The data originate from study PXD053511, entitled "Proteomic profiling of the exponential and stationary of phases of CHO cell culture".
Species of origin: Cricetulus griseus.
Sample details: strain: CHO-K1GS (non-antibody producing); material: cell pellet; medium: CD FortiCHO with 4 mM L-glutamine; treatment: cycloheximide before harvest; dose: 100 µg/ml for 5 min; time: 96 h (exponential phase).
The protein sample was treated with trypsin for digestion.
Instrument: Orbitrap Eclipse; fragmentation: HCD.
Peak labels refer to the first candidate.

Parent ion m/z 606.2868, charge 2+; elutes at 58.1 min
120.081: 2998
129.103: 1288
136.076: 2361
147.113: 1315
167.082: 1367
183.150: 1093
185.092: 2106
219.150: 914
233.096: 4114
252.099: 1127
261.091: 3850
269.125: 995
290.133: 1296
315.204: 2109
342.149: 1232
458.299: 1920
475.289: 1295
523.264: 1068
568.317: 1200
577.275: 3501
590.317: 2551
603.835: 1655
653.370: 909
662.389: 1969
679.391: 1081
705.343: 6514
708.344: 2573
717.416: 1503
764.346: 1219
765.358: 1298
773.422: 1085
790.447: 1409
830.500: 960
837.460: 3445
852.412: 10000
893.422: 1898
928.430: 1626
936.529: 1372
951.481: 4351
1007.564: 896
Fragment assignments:
| m/z | ion |
|---|---|
| 120.08 | immonium F |
| 129.10 | y1-H2O+ |
| 147.11 | y1+ |
| 233.10 | a2+ |
| 261.09 | b2+ |
| 342.15 | b3-H2O+ |
| 475.29 | y4+ |
| 590.32 | y5+ |
| 705.34 | y6+ |
| 852.41 | y7+ |
| 951.48 | y8+ |
Best hit: EMVFDDTNLK
Posterior probability: 99%
Alternatives: nothing close
Modified residues: none | Formula: C52H82N12O19S | Theoretical neutral mass: 1210.5540 Da | Precursor mass error: +4.2 ppm | Intensity explained: 46% | Bond coverage: 6 of 9 | Measured neutral mass: 1210.559 Da | Order not fixed by the main ion series: E1-M2, T7-L9
Likely co-fragmented peptide: HQSLGGQYGVQGFPTIK (3+), giving y4+ 458.30, b5+ 523.26, y6+ 662.39, b7+ 708.34, y7+ 790.45, b9+ 928.43